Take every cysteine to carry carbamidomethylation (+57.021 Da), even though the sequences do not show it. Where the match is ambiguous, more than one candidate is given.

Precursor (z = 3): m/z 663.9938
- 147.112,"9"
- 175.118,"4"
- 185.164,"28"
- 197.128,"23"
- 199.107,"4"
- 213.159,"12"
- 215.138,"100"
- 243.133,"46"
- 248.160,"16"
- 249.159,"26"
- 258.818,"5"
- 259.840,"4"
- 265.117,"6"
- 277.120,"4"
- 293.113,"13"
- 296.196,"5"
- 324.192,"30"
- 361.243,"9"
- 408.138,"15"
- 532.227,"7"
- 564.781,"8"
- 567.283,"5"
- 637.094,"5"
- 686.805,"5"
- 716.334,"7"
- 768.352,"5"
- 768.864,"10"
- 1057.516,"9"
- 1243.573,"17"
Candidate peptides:
1) EIVLYEDASEEDHVLTK, probability 0.99
Mods: none
Intensity explained: 75%
Cleavages seen: 9 of 16
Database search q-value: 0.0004
Protein match: Probable N-acetylgalactosaminyltransferase 8 (gly-8, O45293)
Location: 141-157
Organism: Caenorhabditis elegans
Precursor neutral mass: 1988.960 Da
Order taken from the database: E1-I2, V3-L4, S9-V14
What each peak is: y1 at 147.112, IV-CO internal at 185.164, IV internal at 213.159, a2 at 215.138, b2 at 243.133, y2 at 248.160, YE-CO internal at 265.117, YE internal at 293.113, b3-H2O at 324.192, y3 at 361.243, YED internal at 408.138, y10++ at 564.781, y12++ at 686.805, y13++ at 768.352, y9 at 1057.516, y11 at 1243.573

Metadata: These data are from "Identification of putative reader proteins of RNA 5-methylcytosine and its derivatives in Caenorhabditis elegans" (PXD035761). Sample source (organism): Caenorhabditis elegans. Sample details: material: whole worm lysate, RNA bait pulldown; time: gravid adult; medium: NGM plates with E. coli HB101. Proteins were proteolysed with trypsin. These spectra were measured on Q Exactive. The software merged each recognised isotope cluster into one peak at charge 1.